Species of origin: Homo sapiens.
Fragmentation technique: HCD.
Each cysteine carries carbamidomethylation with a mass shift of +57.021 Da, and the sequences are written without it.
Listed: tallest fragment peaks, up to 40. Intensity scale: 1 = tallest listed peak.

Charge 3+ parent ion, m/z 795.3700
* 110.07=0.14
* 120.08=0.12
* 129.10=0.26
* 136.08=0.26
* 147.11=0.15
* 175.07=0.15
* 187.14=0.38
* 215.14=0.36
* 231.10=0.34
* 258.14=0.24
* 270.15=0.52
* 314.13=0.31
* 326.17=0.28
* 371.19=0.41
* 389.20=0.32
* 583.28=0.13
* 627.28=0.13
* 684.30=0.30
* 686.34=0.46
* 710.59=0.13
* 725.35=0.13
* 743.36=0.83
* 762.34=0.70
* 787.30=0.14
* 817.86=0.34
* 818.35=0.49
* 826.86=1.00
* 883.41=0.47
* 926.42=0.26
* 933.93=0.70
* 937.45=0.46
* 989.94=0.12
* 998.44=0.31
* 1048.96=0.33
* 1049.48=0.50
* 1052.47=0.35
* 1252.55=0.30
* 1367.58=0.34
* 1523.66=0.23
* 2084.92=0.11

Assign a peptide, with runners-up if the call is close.
SSLTETIEGVDAEDGHGPGEQQK [0.99]

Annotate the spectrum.
y(1) (147.11); y(6) (686.34); y(7) (743.36); y(9) (937.45); y(10) (1052.47); y(12) (1252.55); y(13) (1367.58); y(13)++ (684.30); y(15) (1523.66); y(15)++ (762.34); y(16)++ (826.86); y(17)++ (883.41); y(18)++ (933.93); y(19)++ (998.44); y(20)++ (1048.96); b(2) (175.07); b(4) (389.20); y(1)-H2O (129.10); y(2)-NH3 (258.14); y(7)-H2O (725.35); y(16)-H2O++ (817.86); y(16)-NH3++ (818.35); y(19)-NH3++ (989.94); b(3)-H2O (270.15); b(4)-H2O (371.19); LT-CO internal (187.14); LT internal (215.14); TE internal (231.10); imm(H) (110.07)

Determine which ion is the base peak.
mz=826.86; ion=y(16)++; description=the last 16 residues (EGVDAEDGHGPGEQQK), charge 2+